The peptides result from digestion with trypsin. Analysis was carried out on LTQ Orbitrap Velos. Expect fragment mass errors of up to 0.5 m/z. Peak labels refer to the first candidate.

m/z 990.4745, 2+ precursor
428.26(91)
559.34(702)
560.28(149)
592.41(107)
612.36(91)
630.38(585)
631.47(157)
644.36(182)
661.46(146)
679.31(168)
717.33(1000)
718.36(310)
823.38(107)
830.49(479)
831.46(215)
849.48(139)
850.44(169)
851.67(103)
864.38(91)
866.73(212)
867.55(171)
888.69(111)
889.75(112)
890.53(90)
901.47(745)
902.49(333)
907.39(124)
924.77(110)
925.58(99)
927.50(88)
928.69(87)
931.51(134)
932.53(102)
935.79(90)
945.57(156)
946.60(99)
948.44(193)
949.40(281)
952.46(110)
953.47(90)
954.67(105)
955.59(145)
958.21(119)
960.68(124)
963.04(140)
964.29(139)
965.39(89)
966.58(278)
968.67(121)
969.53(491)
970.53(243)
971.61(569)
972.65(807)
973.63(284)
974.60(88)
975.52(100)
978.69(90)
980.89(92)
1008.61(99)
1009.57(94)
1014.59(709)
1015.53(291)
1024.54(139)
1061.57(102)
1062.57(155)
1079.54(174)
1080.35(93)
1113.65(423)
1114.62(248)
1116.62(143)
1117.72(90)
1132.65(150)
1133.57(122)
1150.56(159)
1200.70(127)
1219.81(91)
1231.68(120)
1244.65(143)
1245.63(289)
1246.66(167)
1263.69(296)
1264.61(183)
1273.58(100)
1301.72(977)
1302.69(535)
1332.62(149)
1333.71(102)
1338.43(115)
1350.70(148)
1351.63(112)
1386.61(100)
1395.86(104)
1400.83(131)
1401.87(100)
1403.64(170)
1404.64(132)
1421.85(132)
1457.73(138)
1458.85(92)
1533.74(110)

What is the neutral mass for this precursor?
Mass (neutral) 1978.934 Da, computed as (m/z − 1.00728) × 2.

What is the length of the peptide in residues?
Length: 19 residues.

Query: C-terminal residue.
Lysine [K].

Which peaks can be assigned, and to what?
y5 559.34, y6 +A 630.38, y7 +S 717.33, y8 +L 830.49, y9 +A 901.47, y10 +I 1014.59, y11 +V 1113.65, y12 +M 1244.65, y13 +G 1301.72, y14 +V 1400.83, y15 +G 1457.73, b6 679.31, b10 1079.54, b11 +A 1150.56, b12 +L 1263.69, b13 +S 1350.70, y6-18 612.36, b8-18 849.48, b8-17 850.44, b9-18 948.44, b9-17 949.40, b10-18 1061.57, b10-17 1062.57, b12-18 1245.63, y5 13C 560.28, y6 13C 631.47, y7 13C 718.36, y8 13C 831.46, y9 13C 902.49, y10 13C 1015.53, b10 13C 1080.35, y11 13C 1114.62, b12 13C 1264.61, y13 13C 1302.69, b13 13C 1351.63, y14 13C 1401.87, y15 13C 1458.85

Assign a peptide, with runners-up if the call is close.
TFNC(+57.02)GVGMVIALSAPEADK (very high, 99%)

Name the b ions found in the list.
b6, b10, b11, b12 and b13.